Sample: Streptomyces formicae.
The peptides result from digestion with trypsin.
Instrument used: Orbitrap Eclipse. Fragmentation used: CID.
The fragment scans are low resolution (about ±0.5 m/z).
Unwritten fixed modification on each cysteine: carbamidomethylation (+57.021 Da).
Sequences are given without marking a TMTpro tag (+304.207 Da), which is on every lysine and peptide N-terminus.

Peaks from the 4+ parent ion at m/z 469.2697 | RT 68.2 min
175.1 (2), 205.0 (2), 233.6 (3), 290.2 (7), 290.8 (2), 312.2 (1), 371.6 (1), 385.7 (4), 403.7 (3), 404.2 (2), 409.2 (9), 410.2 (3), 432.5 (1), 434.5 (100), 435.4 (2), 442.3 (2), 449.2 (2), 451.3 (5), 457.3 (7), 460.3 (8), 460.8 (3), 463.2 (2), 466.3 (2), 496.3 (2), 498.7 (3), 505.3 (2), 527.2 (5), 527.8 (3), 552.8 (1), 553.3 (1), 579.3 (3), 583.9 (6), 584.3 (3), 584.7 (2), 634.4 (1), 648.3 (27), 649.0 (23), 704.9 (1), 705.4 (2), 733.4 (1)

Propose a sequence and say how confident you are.
AEAGHLLGLEIGPHR
Est. probability: 0.99

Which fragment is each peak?
648.3 -> b10++, 409.2 -> y3, 290.2 -> y5++, 583.9 -> b9++, 527.2 -> b8++, 385.7 -> b5++, 233.6 -> y4++, 579.3 -> y5, 410.2 -> y3 iso1, 498.7 -> b7++, 449.2 -> y4-NH3, 466.3 -> y4, 175.1 -> y1, 496.3 -> y9++, 442.3 -> b6++